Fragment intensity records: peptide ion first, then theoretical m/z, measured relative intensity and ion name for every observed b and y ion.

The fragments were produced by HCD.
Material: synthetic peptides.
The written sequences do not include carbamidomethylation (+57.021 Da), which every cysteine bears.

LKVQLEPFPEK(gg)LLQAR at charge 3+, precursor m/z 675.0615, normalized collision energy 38
175.119 <220> <y1>
242.186 <270> <b2>
246.156 <170> <y2>
341.255 <130> <b3>
374.215 <380> <y3>
404.750 <40> <b7++>
421.764 <70> <y6++>
469.313 <140> <b4>
478.284 <40> <b8++>
486.285 <40> <y7++>
487.299 <689> <y4>
534.812 <989> <y8++>
582.397 <80> <b5>
600.383 <789> <y5>
656.872 <100> <y10++>
711.440 <320> <b6>
808.493 <60> <b7>
825.485 <30> <b13++>
842.521 <519> <y6>
955.561 <170> <b8>
971.563 <350> <y7>
1052.614 <20> <b9>
1068.616 <999> <y8>
1181.656 <20> <b10>
1215.684 <70> <y9>
1312.737 <390> <y10>
1423.794 <20> <b11>
1441.780 <60> <y11>
1554.864 <50> <y12>

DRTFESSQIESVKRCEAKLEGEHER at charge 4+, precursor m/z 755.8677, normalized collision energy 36
175.119 <393> <y1>
272.135 <67> <b2>
304.162 <79> <y2>
325.151 <67> <b5++>
368.667 <67> <b6++>
373.183 <45> <b3>
412.183 <34> <b7++>
435.209 <90> <y7++>
441.220 <270> <y3>
499.257 <101> <y8++>
520.251 <157> <b4>
534.775 <112> <y9++>
570.263 <79> <y4>
609.976 <67> <y15+++>
627.284 <719> <y5>
649.294 <382> <b5>
652.990 <79> <y16+++>
690.326 <45> <b12++>
690.685 <56> <y17+++>
718.020 <326> <b18+++>
733.371 <56> <y18+++>
736.326 <314> <b6>
755.715 <281> <b19+++>
791.392 <56> <y20+++>
798.729 <135> <b20+++>
821.410 <191> <y13++>
823.358 <314> <b7>
832.424 <67> <b14++>
869.411 <651> <y7>
870.944 <191> <y14++>
906.436 <90> <b23+++>
914.460 <707> <y15++>
949.451 <45> <b24+++>
951.417 <685> <b8>
976.960 <225> <b16++>
978.981 <999> <y16++>
997.506 <67> <y8>
1012.479 <168> <b17++>
1035.523 <483> <y17++>
1064.501 <79> <b9>
1068.543 <101> <y9>
1076.526 <101> <b18++>
1099.553 <67> <y18++>
1193.543 <67> <b10>

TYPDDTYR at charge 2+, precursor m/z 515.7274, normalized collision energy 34
175.119 <80> <y1>
265.118 <70> <b2>
338.182 <30> <y2>
383.672 <440> <y6++>
439.230 <200> <y3>
554.257 <320> <y4>
669.284 <390> <y5>
766.337 <999> <y6>

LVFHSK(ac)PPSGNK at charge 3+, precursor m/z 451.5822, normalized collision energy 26
147.113 <70> <y1>
213.160 <180> <b2>
251.635 <30> <y5++>
261.156 <30> <y2>
300.161 <370> <y6++>
318.177 <80> <y3>
377.716 <70> <b6++>
405.209 <100> <y4>
497.259 <370> <y9++>
502.262 <430> <y5>
570.793 <999> <y10++>
584.319 <40> <b5>
599.315 <789> <y6>
620.328 <589> <y11++>
754.425 <270> <b6>
769.420 <90> <y7>
856.452 <320> <y8>
993.511 <10> <y9>

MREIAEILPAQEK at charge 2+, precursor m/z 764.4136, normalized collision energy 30
147.113 <100> <y1>
276.155 <110> <y2>
288.149 <20> <b2>
404.214 <40> <y3>
417.191 <50> <b3>
422.223 <20> <b7++>
464.261 <250> <y8++>
475.251 <30> <y4>
478.765 <30> <b8++>
499.779 <40> <y9++>
527.292 <20> <b9++>
530.276 <170> <b4>
556.322 <20> <y10++>
572.304 <539> <y5>
601.313 <40> <b5>
620.843 <20> <y11++>
685.388 <80> <y6>
691.361 <20> <b12++>
730.355 <150> <b6>
798.472 <50> <y7>
843.439 <260> <b7>
927.515 <999> <y8>
956.523 <769> <b8>
998.552 <50> <y9>
1053.576 <20> <b9>
1111.636 <20> <y10>
1124.613 <150> <b10>
1240.678 <20> <y11>
1252.672 <150> <b11>
1381.714 <110> <b12>

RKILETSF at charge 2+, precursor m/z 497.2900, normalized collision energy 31
166.086 <999> <y1>
253.118 <589> <y2>
354.166 <70> <y3>
371.235 <60> <b6++>
398.287 <110> <b3>
414.751 <170> <b7++>
511.371 <190> <b4>
640.414 <420> <b5>
741.462 <260> <b6>
828.494 <210> <b7>

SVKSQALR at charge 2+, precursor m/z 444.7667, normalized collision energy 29
175.119 <170> <y1>
187.108 <110> <b2>
287.669 <20> <y5++>
288.203 <20> <y2>
315.203 <20> <b3>
351.716 <679> <y6++>
359.240 <60> <y3>
401.251 <70> <y7++>
402.235 <30> <b4>
487.299 <150> <y4>
574.331 <999> <y5>
702.426 <739> <y6>